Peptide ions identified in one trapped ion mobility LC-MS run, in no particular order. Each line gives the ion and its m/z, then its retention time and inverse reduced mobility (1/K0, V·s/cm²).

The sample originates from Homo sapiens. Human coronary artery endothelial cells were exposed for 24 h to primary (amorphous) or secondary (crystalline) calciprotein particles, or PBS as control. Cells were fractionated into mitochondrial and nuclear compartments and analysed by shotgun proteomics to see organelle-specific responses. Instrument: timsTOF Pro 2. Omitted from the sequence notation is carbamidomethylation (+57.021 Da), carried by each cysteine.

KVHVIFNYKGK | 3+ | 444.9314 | 10.1 min | 0.761
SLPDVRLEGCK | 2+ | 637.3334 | 18.3 min | 0.965
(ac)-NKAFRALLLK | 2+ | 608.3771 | 32.4 min | 0.938
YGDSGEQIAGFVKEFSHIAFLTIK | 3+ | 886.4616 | 52.0 min | 1.065
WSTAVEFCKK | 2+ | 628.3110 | 16.8 min | 0.951
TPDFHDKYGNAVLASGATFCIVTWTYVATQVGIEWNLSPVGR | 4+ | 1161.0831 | 53.8 min | 1.043
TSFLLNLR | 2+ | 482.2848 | 34.8 min | 0.843
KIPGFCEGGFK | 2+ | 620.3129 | 20.2 min | 0.908
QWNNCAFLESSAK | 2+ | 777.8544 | 25.1 min | 1.031
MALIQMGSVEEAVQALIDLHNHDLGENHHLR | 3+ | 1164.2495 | 50.7 min | 1.268
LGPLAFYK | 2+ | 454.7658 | 30.5 min | 0.791
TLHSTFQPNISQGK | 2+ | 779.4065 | 15.0 min | 1.015
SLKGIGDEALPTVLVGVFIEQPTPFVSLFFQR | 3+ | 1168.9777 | 54.5 min | 1.144
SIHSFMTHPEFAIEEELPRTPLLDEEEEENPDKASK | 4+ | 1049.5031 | 42.6 min | 1.170
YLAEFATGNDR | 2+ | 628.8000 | 20.4 min | 0.896